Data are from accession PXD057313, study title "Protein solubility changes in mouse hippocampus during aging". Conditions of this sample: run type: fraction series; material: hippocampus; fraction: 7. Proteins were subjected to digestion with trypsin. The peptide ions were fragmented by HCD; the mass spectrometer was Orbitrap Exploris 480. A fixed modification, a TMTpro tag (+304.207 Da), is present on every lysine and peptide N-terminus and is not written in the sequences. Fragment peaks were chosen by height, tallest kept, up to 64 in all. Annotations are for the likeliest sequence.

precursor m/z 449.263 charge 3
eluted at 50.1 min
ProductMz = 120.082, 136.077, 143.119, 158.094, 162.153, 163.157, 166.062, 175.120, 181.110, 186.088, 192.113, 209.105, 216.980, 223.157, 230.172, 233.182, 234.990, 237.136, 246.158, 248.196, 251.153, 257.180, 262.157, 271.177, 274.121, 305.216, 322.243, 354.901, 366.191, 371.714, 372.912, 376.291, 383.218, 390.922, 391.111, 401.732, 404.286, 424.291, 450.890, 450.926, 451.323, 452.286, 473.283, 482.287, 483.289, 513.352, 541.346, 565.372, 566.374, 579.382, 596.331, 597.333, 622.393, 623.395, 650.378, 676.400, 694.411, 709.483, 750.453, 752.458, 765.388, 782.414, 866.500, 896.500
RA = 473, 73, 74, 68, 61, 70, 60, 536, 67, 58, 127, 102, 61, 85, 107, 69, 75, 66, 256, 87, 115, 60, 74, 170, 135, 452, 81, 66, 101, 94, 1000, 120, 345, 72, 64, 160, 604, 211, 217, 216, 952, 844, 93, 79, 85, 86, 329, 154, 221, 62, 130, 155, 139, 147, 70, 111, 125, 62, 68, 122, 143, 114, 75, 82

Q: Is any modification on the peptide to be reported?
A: Modifications to report: none.

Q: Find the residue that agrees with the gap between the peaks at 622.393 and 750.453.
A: The separation is 128.060, consistent with glutamine (Q) at residue mass 128.059.

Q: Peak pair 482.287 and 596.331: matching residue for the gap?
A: The peaks are 114.044 apart, matching asparagine (N) with residue mass 114.043.

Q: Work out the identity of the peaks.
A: 175.120 [y1]; 246.158 [y2]; 383.218 [y3]; 192.113 [y3^2]; 482.287 [y4]; 596.331 [y5]; 452.286 [b1]; 565.372 [b2]; 622.393 [b3]; 750.453 [b4]; 158.094 [y1-NH3]; 366.191 [y3-NH3]; 424.291 [a1]; 120.082 [Imm-F]; 305.216 [intact tag]

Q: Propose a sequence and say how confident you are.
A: FLGQNVHAR (99%)

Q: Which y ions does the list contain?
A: y1, y2, y3, y4 and y5.

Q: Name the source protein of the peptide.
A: Inositol polyphosphate-4-phosphatase type I A (Inpp4a, Q9EPW0), residues 823 to 831.

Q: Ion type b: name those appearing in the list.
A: b1, b2, b3 and b4.

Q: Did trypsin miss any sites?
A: Missed sites: 0.